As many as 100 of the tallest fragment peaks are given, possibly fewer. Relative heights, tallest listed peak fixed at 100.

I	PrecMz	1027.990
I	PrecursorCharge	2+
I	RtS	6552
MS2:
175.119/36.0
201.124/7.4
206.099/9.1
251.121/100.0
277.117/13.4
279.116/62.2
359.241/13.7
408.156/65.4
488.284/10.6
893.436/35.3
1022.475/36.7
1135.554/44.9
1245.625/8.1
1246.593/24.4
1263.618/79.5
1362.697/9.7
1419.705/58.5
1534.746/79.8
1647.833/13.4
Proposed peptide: MFEIDGVQLEFEEEALR (99%)
Elemental formula: C91H139N21O31S | Monoisotopic mass: 2053.9667 Da | Share of listed intensity explained: 98% | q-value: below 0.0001 | Precursor neutral mass: 2053.965 Da
Peak annotations: 175.12 = y1, 251.12 = a2, 277.12 = internal-FE, 279.12 = b2, 359.24 = y3, 408.16 = b3, 488.28 = y4, 893.44 = y7, 1022.48 = y8, 1135.55 = y9, 1245.63 = y10-H2O, 1246.59 = y10-NH3, 1263.62 = y10, 1362.70 = y11, 1419.71 = y12, 1534.75 = y13, 1647.83 = y14

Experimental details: The specimen is from Microbacterium sp. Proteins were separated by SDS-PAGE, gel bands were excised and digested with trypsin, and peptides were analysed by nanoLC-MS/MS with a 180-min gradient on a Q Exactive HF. Recorded for this sample: strain: HG3. Enzymatic digestion was performed using trypsin. The instrument used was Q Exactive HF.